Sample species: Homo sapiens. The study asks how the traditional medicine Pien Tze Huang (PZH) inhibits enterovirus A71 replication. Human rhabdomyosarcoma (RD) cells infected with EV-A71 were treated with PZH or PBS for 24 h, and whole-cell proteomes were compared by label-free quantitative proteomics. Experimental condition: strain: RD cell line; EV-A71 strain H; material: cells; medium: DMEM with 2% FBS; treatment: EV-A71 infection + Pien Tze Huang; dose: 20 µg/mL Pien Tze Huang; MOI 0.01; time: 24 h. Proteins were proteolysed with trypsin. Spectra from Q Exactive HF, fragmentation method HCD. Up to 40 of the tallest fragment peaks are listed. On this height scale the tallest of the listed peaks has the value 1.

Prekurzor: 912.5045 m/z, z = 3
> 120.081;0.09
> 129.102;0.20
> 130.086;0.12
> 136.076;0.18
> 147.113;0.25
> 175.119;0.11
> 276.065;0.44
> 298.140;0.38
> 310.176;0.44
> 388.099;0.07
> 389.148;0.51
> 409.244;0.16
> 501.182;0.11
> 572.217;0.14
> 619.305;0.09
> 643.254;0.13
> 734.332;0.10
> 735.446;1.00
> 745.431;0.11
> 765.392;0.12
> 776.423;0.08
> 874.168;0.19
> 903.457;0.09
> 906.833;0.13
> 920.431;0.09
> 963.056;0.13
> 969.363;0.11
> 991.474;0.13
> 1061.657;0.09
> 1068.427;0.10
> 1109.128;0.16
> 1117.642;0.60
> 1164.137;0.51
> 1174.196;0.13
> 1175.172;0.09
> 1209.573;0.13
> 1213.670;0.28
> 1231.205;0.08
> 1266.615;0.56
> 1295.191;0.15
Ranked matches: {"DC(+57.02)ILPPTRPTDKPLRLPLQDVYK": 0.90}
Precursor mass error: +2.8 ppm | Matched intensity: 66% | Bonds covered: 7 of 22 | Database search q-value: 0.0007 | Peptide ends: one end was not made by the enzyme
Fragment ions: 129.10 is y1-H2O+, 130.09 is y1-NH3+, 136.08 is immonium Y, 147.11 is y1+, 276.07 is b2+, 310.18 is y2+, 389.15 is b3+, 409.24 is y3+, 735.45 is y12++, 906.83 is parent-NH3+++, 1109.13 is y19-NH3++, 1117.64 is y19++, 1164.14 is b20++, 1213.67 is b21++, 1266.62 is b11+, 1295.19 is b22++